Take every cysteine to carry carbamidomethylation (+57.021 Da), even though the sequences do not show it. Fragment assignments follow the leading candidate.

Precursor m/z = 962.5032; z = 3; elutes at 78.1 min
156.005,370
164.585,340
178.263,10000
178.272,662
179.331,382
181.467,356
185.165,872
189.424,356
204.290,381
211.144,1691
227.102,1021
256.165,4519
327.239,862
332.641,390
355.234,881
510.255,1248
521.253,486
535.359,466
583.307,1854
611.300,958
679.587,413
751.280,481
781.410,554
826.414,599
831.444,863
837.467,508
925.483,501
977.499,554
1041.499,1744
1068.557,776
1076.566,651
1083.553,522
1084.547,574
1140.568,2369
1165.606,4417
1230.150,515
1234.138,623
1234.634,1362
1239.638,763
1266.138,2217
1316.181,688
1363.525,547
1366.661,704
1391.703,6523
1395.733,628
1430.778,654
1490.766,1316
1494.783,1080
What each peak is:
| m/z | ion |
|---|---|
| 1391.703 | y13 |
| 256.165 | b3 |
| 1165.606 | y11 |
| 1266.138 | y24^2+ |
| 583.307 | y11^2+ |
| 1234.634 | y24-CH4SO^2+ isotope |
| 1490.766 | y14 |
| 510.255 | y4 |
| 1494.783 | b15 |
| 227.102 | PE internal |
| 611.300 | y5 |
| 355.234 | b4 |
| 327.239 | a4 |
| 1068.557 | y10 |
| 1395.733 | b14 |
| 1234.138 | y24-CH4SO^2+ |
| 837.467 | y7 |
What it could be:
1. AALVGGTTM[Oxidation]IIDHVVPEPGSSLLTSFEK	0.90
PTMs: oxidation on M9; Formula: C128H209N31O42S; Calculated monoisotopic mass: 2884.4892 Da; Error: -0.5 ppm; Bond coverage: 9 of 27; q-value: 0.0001; Protein: Dihydropyrimidinase-related protein 1 (CRMP1, A0A2I3MUP5); Observed mass: 2884.488 Da

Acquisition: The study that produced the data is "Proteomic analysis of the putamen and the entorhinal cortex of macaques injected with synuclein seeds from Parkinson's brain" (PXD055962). Experimental condition: organism: Papio (baboon). Peptides were generated by digestion with trypsin. The instrument in this experiment was Orbitrap Fusion Lumos; ions were fragmented by HCD.